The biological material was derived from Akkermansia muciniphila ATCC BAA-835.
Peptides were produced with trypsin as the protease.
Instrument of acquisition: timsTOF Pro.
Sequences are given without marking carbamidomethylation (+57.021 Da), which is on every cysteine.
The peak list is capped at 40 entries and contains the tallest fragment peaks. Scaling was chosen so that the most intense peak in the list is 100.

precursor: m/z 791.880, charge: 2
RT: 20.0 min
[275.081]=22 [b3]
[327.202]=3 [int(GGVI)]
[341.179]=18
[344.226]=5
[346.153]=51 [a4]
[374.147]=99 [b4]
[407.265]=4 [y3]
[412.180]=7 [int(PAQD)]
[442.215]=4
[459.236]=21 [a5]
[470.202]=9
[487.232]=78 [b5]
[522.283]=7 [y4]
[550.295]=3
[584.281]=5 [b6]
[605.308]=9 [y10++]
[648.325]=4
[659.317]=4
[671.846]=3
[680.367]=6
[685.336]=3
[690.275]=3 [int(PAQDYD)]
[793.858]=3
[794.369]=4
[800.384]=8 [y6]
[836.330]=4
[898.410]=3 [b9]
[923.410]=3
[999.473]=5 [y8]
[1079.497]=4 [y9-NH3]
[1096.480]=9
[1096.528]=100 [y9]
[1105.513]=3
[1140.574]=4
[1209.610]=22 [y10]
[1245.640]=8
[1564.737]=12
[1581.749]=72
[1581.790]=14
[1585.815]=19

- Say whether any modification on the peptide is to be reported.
  No reportable modification.

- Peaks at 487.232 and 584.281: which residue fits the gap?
  The step is 97.049; proline (P) has residue mass 97.053 and matches it.

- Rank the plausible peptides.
  1. CGGVIPAQDYDFLK, probability 99%

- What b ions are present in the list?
  b3, b4, b5, b6 and b9.

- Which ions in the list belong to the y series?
  y3, y4, y6, y8, y9 and y10.